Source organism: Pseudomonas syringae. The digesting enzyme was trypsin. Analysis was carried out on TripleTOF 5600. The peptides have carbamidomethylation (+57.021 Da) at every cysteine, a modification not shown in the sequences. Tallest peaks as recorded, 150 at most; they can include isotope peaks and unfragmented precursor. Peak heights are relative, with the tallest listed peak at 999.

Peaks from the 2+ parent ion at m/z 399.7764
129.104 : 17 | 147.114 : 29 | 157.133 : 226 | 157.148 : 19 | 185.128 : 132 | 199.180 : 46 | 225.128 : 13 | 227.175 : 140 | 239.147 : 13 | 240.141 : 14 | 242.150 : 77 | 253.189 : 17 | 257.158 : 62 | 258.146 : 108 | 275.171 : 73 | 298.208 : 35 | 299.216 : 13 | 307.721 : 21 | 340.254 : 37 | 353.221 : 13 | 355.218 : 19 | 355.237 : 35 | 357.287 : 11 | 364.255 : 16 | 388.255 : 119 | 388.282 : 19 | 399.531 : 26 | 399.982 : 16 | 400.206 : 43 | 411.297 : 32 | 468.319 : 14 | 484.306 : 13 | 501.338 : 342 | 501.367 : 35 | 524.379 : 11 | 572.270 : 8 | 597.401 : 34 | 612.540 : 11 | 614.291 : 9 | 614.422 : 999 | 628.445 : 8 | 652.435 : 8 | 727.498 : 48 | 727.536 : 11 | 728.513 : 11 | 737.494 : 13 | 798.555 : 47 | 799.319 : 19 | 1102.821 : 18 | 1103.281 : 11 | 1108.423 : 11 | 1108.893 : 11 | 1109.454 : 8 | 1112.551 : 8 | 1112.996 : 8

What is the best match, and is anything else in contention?
ALLLLQK, 95%

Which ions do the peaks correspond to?
614.42 (y5), 501.34 (y4), 157.13 (a2), 227.18 (internal LL), 185.13 (b2), 388.26 (y3), 258.15 (y2-NH3), 242.15 (internal LQ), 275.17 (y2), 257.16 (y2-H2O), 727.50 (y6), 199.18 (internal LL-CO), 298.21 (b3), 597.40 (y5-NH3), 411.30 (b4), 147.11 (y1), 364.26 (y6++), 468.32 (internal LLLQ), 484.31 (y4-NH3), 524.38 (b5), 652.44 (b6)